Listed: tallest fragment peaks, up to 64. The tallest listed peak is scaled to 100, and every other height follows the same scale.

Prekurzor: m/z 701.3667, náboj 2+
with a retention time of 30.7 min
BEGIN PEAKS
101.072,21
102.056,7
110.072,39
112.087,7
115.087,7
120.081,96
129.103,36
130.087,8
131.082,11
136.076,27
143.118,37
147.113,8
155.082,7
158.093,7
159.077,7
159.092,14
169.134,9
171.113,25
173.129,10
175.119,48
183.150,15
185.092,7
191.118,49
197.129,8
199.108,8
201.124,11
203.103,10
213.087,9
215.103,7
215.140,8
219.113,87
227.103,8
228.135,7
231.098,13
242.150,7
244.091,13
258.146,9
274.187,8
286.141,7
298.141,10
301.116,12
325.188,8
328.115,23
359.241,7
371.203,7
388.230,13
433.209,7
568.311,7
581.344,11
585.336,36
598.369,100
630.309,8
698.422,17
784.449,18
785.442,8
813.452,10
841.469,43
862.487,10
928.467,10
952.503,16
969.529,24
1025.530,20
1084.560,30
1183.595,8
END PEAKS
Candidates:
- FAVDQGWPINVR (0.99)
Precursor error: -0.9 ppm
Explained intensity: 60%
Cleavages seen: 9 of 11
Source protein: Putative Peptidase M20 (NITMOv2_4593, A0A0K2GJ51)
Residues the ladder does not order: F1-A2, P8-I9
Annotated peaks:
BEGIN PEAKS
101.072,21 <imm Q>
102.056,7 <?>
110.072,39 <?>
112.087,7 <imm R-NH3>
115.087,7 <?>
120.081,96 <imm F>
129.103,36 <?>
130.087,8 <?>
131.082,11 <?>
136.076,27 <?>
143.118,37 <int(AV-CO)>
147.113,8 <?>
155.082,7 <?>
158.093,7 <y1-NH3>
159.077,7 <?>
159.092,14 <imm W>
169.134,9 <?>
171.113,25 <int(AV)>
173.129,10 <?>
175.119,48 <y1>
183.150,15 <?>
185.092,7 <?>
191.118,49 <a2>
197.129,8 <?>
199.108,8 <?>
201.124,11 <?>
203.103,10 <?>
213.087,9 <?>
215.103,7 <int(VD)>
215.140,8 <?>
219.113,87 <b2>
227.103,8 <?>
228.135,7 <int(IN)>
231.098,13 <?>
242.150,7 <?>
244.091,13 <?>
258.146,9 <?>
274.187,8 <y2>
286.141,7 <int(AVD)>
298.141,10 <?>
301.116,12 <int(DQG)>
325.188,8 <int(PIN)>
328.115,23 <?>
359.241,7 <?>
371.203,7 <y3-NH3>
388.230,13 <y3>
433.209,7 <b4>
568.311,7 <?>
581.344,11 <y5-NH3>
585.336,36 <?>
598.369,100 <y5>
630.309,8 <?>
698.422,17 <?>
784.449,18 <y6>
785.442,8 <?>
813.452,10 <?>
841.469,43 <y7>
862.487,10 <?>
928.467,10 <?>
952.503,16 <y8-NH3>
969.529,24 <y8>
1025.530,20 <?>
1084.560,30 <y9>
1183.595,8 <?>
END PEAKS

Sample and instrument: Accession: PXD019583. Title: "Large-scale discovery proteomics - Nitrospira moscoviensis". This one is from Nitrospira moscoviensis. Proteolytic enzyme: trypsin. The measurements were made on Q Exactive.